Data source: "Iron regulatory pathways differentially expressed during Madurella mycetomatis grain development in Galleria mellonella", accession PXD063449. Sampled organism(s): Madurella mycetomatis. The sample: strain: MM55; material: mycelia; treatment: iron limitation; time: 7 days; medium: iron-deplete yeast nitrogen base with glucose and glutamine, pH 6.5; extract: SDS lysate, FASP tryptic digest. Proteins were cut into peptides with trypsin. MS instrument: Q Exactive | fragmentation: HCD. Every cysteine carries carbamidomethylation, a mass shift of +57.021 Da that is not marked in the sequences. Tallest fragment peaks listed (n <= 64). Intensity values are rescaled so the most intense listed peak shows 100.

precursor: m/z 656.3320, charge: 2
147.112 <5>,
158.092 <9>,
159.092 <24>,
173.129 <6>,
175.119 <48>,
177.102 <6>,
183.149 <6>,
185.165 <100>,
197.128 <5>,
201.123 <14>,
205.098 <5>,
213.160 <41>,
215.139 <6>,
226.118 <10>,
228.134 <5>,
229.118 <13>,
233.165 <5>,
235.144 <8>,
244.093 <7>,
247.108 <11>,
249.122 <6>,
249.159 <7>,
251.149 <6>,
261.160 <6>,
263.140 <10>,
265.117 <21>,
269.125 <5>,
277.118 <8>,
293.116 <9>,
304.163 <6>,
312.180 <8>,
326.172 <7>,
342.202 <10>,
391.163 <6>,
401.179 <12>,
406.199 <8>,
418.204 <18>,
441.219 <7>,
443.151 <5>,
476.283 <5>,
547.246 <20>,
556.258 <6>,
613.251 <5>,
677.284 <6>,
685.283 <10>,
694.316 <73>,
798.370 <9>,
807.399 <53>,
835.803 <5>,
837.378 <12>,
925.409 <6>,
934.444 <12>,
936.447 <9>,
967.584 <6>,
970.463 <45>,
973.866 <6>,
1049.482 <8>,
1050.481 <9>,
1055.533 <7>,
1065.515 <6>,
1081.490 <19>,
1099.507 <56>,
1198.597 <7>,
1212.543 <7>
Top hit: LVEYLFENER [confident, 99%]
Formula: C60H90N14O19
Monoisotopic mass: 1310.6507 Da
Matched intensity: 65%
Bonds covered: 8 of 9
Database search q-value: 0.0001
From protein: Putative sterigmatocystin biosynthesis peroxidase stcC (MMYC01_207222, A0A175VYS0)
Location: 203-212
Observed mass: 1310.649 Da
Annotated peaks: 185.165 is a(2), 694.316 is y(5), 1099.507 is y(8), 807.399 is y(6), 175.119 is y(1), 970.463 is y(7), 213.160 is b(2), 547.246 is y(4), 1081.490 is y(8)-H2O, 418.204 is y(3), 201.123 is internal-VE-CO, 229.118 is internal-VE, 401.179 is y(3)-NH3, 342.202 is b(3), 158.092 is y(1)-NH3, 277.118 is internal-FE, 406.199 is internal-EYL, 244.093 is internal-EN, 677.284 is y(5)-NH3, 304.163 is y(2), 391.163 is internal-FEN, 261.160 is internal-LF, 249.122 is internal-FE-CO, 233.165 is internal-LF-CO